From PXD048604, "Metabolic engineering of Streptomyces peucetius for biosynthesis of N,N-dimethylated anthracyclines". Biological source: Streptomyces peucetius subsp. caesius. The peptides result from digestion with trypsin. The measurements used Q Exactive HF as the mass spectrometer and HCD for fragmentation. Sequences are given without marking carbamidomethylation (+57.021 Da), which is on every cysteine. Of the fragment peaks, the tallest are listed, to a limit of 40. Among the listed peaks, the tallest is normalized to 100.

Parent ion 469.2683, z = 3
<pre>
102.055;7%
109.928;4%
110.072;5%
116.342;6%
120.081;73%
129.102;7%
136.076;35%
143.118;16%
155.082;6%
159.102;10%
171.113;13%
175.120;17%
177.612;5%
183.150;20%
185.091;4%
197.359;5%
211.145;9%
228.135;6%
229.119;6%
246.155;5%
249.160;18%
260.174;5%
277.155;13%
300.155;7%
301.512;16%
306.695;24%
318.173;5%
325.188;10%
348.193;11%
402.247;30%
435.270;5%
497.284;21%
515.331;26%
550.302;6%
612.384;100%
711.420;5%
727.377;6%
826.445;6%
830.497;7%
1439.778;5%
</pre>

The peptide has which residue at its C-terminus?
Arginine, R.

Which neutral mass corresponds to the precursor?
Applying (m/z − 1.00728) × 3 yields 1404.783 Da.

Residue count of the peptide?
Peptide length = 12 residues.

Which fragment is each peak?
y1 at 175.120; y3 at 402.247; y4 at 515.331; y5 at 612.384; y5++ at 306.695; y7 at 830.497; b2 at 277.155; b3 at 348.193; a2 at 249.160; internal AV-CO at 143.118; internal AV at 171.113; internal PL-CO at 183.150; internal PL at 211.145; internal LN at 228.135; internal VE at 229.119; internal AVE at 300.155; internal PLN at 325.188; immonium E at 102.055; immonium F at 120.081; immonium Y at 136.076

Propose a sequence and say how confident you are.
YLAVEFAPLNIR
Conf.: 0.99
Other contenders: nothing close

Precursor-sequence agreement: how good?
Error in ppm: +4.6 (calculated m/z 469.2661).

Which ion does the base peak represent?
m/z 612.384 is due to y5, that is, the last 5 residues (PLNIR), charge 1+.